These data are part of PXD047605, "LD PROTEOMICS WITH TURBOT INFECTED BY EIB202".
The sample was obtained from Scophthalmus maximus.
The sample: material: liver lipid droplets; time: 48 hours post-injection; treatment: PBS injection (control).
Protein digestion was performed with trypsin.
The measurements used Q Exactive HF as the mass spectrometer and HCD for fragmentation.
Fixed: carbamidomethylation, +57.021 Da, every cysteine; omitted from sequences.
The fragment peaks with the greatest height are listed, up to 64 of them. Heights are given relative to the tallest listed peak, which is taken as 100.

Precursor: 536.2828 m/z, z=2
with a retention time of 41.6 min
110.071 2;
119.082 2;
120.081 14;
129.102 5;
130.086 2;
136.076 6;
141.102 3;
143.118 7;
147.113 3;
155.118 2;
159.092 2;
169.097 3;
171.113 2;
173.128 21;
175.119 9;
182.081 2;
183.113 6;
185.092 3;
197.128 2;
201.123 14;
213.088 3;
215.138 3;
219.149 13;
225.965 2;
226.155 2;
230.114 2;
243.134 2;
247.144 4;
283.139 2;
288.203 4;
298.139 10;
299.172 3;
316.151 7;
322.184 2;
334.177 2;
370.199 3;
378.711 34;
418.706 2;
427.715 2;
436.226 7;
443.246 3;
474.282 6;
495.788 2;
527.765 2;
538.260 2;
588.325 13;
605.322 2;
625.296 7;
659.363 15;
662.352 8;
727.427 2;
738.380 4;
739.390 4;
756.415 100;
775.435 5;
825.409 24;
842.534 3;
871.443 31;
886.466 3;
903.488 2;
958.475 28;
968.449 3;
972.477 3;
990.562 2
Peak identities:
m/z 175.119: y1 +R
m/z 288.203: y2 +L
m/z 474.282: y3 +W
m/z 588.325: y4 +N
m/z 659.363: y5 +A
m/z 756.415: y6 +P
m/z 378.711: y6^2+
m/z 871.443: y7 +D
m/z 436.226: y7^2+
m/z 958.475: y8 +S
m/z 201.123: b2 +LS
m/z 316.151: b3 +D
m/z 739.390: y6-NH3
m/z 370.199: y6-NH3^2+
m/z 427.715: y7-NH3^2+
m/z 183.113: b2-H2O
m/z 298.139: b3-H2O
m/z 173.128: a2
m/z 527.765: prec-NH3^2+
m/z 141.102: int PA-CO
m/z 169.097: int PA
m/z 185.092: int DP-CO
m/z 213.088: int DP
m/z 283.139: int PAN
m/z 159.092: W immonium
Top hit: LSDPANWLR [0.99]
Mods: none | Formula: C48H74N14O14 | Explained intensity: 67% | Backbone bonds with an ion: 8 of 8 | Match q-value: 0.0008